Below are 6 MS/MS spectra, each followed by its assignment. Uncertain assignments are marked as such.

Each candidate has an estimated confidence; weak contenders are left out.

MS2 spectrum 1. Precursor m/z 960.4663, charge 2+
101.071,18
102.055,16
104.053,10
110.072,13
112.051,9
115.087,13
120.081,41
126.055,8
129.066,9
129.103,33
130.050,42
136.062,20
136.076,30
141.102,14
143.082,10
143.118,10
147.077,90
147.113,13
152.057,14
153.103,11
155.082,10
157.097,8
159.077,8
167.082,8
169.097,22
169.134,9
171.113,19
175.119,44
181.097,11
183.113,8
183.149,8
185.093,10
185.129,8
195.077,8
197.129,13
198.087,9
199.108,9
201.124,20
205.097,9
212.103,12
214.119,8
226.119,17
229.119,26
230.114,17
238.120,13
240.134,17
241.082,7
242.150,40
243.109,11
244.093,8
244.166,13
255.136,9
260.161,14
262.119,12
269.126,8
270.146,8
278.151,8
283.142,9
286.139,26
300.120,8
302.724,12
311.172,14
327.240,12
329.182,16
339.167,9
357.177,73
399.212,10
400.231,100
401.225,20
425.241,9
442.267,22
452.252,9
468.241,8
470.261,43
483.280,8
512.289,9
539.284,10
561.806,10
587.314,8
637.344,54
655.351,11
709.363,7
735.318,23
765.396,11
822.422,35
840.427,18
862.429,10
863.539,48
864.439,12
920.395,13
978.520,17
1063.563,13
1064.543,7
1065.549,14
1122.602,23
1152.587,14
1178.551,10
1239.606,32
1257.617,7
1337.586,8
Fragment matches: y1 at 175.119, y3 at 400.231, y6 at 735.318, y9 at 920.395, y14 at 1337.586, b2 at 229.119, b5 at 470.261, y6-98 at 637.344, y8-98 at 765.396, y9-98 at 822.422, y11-98 at 978.520, y12-98 at 1065.549, y14-98 at 1239.606, b5-18 at 452.252, a2 at 201.124, a5 at 442.267, internal-GVG at 214.119, internal-GAP at 226.119, internal-LGA at 242.150, internal-GGAP at 283.142, internal-DLG at 286.139, internal-GAIS at 329.182, internal-DLGA at 357.177, Imm-Q at 101.071
Shortlist:
1. LDLGAISSSGVGGAPGT(ph)PQR | 99%
Theoretical neutral mass: 1918.9150 Da | Precursor mass error: +1.6 ppm | Neutral mass: 1918.918 Da

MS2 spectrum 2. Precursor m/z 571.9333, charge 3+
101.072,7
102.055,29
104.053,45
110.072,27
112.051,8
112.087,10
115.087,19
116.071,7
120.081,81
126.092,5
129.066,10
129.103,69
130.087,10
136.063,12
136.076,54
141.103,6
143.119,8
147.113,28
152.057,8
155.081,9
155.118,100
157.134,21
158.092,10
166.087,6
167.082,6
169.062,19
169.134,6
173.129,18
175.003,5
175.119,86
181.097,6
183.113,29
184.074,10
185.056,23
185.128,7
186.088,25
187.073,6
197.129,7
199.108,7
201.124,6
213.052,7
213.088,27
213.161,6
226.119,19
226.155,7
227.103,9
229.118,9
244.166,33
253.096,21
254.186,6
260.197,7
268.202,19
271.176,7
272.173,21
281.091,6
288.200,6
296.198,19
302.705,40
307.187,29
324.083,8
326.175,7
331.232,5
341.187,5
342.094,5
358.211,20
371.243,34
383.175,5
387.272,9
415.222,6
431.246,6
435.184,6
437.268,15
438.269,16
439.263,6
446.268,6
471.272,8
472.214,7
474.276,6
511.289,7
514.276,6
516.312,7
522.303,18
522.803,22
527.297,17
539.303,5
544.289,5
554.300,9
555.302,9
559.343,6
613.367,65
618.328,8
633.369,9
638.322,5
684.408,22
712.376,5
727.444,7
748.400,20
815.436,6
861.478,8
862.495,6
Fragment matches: y1 at 175.119, y2 at 288.200, y3 at 387.272, y4 at 516.312, y5 at 613.367, y5^2+ at 307.187, y6 at 684.408, y7 at 815.436, b2 at 201.124, y1-17 at 158.092, y2-17 at 271.176, b2-18 at 183.113, b7-98 at 638.322, a2 at 173.129, Imm-E at 102.055, Imm-M at 104.053, Imm-R-17 at 112.087, Imm-Y at 136.076
Shortlist:
1. SIVGS(ph)PDYMAPEVLR | 85%
2. SIVGSPDY(ph)MAPEVLR | 10%
Theoretical neutral mass: 1712.7845 Da | Precursor mass error: -3.7 ppm | Neutral mass: 1712.778 Da

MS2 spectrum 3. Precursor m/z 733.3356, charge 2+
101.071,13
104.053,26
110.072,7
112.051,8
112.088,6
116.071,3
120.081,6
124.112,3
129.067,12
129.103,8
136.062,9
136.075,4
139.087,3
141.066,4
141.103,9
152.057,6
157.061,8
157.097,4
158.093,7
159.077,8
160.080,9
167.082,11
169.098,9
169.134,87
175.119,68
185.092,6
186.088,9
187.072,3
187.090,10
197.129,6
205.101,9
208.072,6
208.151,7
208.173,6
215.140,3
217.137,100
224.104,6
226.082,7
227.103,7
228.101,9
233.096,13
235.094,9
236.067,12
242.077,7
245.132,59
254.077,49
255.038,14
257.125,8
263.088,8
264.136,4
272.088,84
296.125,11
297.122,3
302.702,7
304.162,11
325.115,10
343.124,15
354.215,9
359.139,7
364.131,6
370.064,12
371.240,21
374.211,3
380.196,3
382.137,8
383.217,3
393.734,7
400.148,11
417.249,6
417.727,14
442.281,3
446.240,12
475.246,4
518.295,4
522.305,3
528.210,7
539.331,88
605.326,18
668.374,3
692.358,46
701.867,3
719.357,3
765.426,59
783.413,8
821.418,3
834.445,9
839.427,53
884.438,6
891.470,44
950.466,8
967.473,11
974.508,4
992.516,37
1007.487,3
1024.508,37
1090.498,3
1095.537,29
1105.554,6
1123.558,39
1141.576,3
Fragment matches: y1 at 175.119, y3 at 371.240, y4 at 442.281, y5 at 539.331, y6 at 668.374, y7 at 765.426, y7^2+ at 383.217, y10 at 1090.498, b2 at 245.132, y1-17 at 158.093, y3-17 at 354.215, y5-17 at 522.305, y7-18^2+ at 374.211, y8-98 at 834.445, y8-98^2+ at 417.727, y9-98 at 891.470, y9-98^2+ at 446.240, y10-98 at 992.516, y11-98 at 1123.558, a2 at 217.137, internal-TG-18 at 141.066, internal-PA-28 at 141.103, internal-TG at 159.077, internal-PA at 169.098, internal-PV-28 at 169.134, internal-PV at 197.129, internal-MT-28 at 205.101, internal-PE at 227.103, internal-MT at 233.096, internal-MM-28 at 235.094, internal-MM at 263.088, Imm-M at 104.053, Imm-R-17 at 112.088
Shortlist:
1. IMMTGS(ph)PEPAPVR | 99%
Theoretical neutral mass: 1464.6506 Da | Precursor mass error: +4.1 ppm | Neutral mass: 1464.657 Da

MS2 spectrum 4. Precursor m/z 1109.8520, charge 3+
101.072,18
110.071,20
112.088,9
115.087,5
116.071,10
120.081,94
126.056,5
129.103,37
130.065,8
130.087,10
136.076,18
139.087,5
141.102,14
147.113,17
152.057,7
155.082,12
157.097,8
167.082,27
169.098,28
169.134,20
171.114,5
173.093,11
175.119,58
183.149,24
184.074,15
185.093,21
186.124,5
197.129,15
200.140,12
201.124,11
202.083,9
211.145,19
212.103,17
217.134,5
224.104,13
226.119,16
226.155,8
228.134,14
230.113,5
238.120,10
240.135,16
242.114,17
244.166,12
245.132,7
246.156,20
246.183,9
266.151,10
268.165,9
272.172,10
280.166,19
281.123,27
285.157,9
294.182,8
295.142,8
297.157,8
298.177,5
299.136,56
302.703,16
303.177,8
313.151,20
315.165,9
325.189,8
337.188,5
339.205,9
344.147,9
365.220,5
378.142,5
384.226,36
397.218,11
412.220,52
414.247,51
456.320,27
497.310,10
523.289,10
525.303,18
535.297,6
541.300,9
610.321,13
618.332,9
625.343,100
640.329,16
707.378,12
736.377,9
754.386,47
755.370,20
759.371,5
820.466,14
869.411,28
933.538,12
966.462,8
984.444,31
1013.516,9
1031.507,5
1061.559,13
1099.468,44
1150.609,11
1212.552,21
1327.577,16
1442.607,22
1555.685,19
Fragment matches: y1 at 175.119, y2 at 246.156, y4 at 414.247, y6 at 625.343, y7 at 754.386, y8 at 869.411, y9 at 984.444, y10 at 1099.468, y11 at 1212.552, y12 at 1327.577, y13 at 1442.607, y14 at 1555.685, b2 at 173.093, b6 at 541.300, y4-17 at 397.218, y7-18 at 736.377, b2-18 at 155.082, b3-18 at 242.114, b4-18 at 313.151, b6-18 at 523.289, b7-98 at 610.321, b8-98 at 707.378, b13-98 at 1150.609, internal-PAA at 240.135, internal-LPS-18 at 280.166, internal-PSN-18 at 281.123, internal-SNI-18 at 297.157, internal-LPS at 298.177, internal-PSN at 299.136, internal-SNI at 315.165, internal-LDD at 344.147, internal-PLS(ph) at 378.142, internal-LPSN at 412.220, internal-PSNIL at 525.303, internal-PSNILD at 640.329, Imm-R-17 at 112.088
Shortlist:
1. ATSAPLS(ph)PSATALLPSNILDDLDDDEPNPAAR | 60%
2. ATSAPLSPS(ph)ATALLPSNILDDLDDDEPNPAAR | 10%
3. ATSAPLSPSAT(ph)ALLPSNILDDLDDDEPNPAAR | 10%
Neutral mass: 3326.534 Da

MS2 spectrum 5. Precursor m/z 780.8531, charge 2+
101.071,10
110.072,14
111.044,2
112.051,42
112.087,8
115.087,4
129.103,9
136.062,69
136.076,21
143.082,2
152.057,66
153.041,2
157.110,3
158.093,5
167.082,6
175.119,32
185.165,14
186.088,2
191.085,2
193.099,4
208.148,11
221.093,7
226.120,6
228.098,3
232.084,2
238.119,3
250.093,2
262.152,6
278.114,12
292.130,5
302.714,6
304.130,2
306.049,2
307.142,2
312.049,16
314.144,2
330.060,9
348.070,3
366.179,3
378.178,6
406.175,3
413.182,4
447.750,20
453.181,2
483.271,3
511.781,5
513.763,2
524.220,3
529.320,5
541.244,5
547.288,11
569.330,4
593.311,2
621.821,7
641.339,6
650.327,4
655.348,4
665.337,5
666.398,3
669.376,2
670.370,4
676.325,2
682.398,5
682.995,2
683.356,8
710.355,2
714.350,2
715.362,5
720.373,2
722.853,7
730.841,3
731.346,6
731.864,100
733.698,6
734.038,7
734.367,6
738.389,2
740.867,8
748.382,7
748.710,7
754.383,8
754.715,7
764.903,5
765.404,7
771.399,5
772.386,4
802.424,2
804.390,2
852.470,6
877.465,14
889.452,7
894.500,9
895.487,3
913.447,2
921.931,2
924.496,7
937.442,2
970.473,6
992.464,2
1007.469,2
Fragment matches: y1 at 175.119, y4 at 529.320, y8 at 992.464, b2 at 221.093, b3 at 278.114, y1-18 at 157.110, y1-17 at 158.093, y6-98 at 669.376, y8-98^2+ at 447.750, y9-98^2+ at 483.271, y10-98^2+ at 511.781, y11-98^2+ at 593.311, y12-98^2+ at 621.821, y13-98^2+ at 650.327, a2 at 193.099, precursor-98^2+ at 731.864, internal-GAP at 226.120, internal-YGA at 292.130, Imm-Q at 101.071, Imm-R-17 at 112.087, Imm-Y at 136.076
Shortlist:
1. YGGYGAPQAS(ph)PTRR | 95%
2. YGGYGAPQASPT(ph)RR | 5%
Theoretical neutral mass: 1559.6882 Da | Precursor mass error: +2.2 ppm | Neutral mass: 1559.692 Da

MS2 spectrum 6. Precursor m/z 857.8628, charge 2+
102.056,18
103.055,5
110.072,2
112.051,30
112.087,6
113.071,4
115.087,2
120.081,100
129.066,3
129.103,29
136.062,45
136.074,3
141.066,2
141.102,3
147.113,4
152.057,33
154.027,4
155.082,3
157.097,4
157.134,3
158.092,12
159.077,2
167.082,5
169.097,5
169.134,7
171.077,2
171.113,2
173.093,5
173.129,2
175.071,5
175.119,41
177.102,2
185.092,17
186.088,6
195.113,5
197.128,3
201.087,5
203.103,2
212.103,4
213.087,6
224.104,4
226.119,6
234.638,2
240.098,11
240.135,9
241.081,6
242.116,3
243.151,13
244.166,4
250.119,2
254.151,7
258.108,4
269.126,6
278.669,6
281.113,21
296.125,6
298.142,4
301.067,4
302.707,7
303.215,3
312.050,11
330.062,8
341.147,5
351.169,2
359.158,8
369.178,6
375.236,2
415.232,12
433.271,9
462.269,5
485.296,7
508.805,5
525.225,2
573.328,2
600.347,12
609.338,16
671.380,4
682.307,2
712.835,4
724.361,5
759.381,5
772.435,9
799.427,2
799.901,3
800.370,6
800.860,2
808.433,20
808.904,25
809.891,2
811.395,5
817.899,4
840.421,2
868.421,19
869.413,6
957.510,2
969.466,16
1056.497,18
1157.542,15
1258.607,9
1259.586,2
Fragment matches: y1 at 175.119, y3 at 375.236, y4 at 462.269, y5 at 609.338, y6 at 724.361, y7 at 811.395, y8 at 868.421, y9 at 969.466, y10 at 1056.497, y11 at 1157.542, y12 at 1258.607, b2 at 175.071, y1-17 at 158.092, b3-98 at 258.108, b4-98 at 359.158, Imm-R-17 at 112.087, Imm-F at 120.081
Shortlist:
1. SST(ph)TTTSTGSDFSTVR | 50%
2. SSTT(ph)TTSTGSDFSTVR | 35%
3. S(ph)STTTTSTGSDFSTVR | 10%
Neutral mass: 1713.711 Da

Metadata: Sample from Neurospora crassa. Sample conditions: strain: FGSC 2489; genotype: wild type; medium: Vogel's salts, pre-grown on 2% sucrose; treatment: glucomannodextrins; dose: 2 mM; time: 2 minute; extract: IMAC phosphopeptide enrichment. Protease used: trypsin. Spectra were acquired on Q Exactive.